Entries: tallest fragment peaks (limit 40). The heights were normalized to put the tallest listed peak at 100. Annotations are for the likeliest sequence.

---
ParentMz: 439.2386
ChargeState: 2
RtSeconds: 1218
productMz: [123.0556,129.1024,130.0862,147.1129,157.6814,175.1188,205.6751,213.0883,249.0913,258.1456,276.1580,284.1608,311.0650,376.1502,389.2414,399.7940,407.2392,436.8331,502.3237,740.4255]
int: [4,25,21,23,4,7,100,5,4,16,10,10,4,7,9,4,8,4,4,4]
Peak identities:
- y1, 147.1129
- y2, 276.1580
- y3, 389.2414
- y4, 502.3237
- b3, 376.1502
- y1-H2O, 129.1024
- y1-NH3, 130.0862
- y2-H2O, 258.1456
- b2-CH4SO, 213.0883
- a2, 249.0913
- parent-CH4SO++, 407.2392
Peptide: M(ox)EVIIEK - 0.99
Elemental formula: C38H68N8O13S
Precursor error: -0.0 ppm
Intensity explained: 48%
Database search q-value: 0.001
Protein: Uncharacterized protein (PFDSM3638_02450, A0A5C0XP61)
Species: Pyrococcus furiosus
Measured neutral mass: 876.463 Da
Order not shown by the fragments: M1-V3

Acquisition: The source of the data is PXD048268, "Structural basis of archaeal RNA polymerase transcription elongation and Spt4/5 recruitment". The sample derives from Pyrococcus furiosus. Recorded for this sample: strain: HisOnly; material: His-tag affinity eluate from cell lysate; genotype: plasmid expressing 6xHis-tag only; treatment: pulldown bait: His-tag only (control); time: 12 hours growth; medium: half-strength SME with yeast extract, peptone, pyruvate; setting: 95 °C, anaerobic. Peptides were generated by digestion with trypsin. Instrument: Q Exactive HF.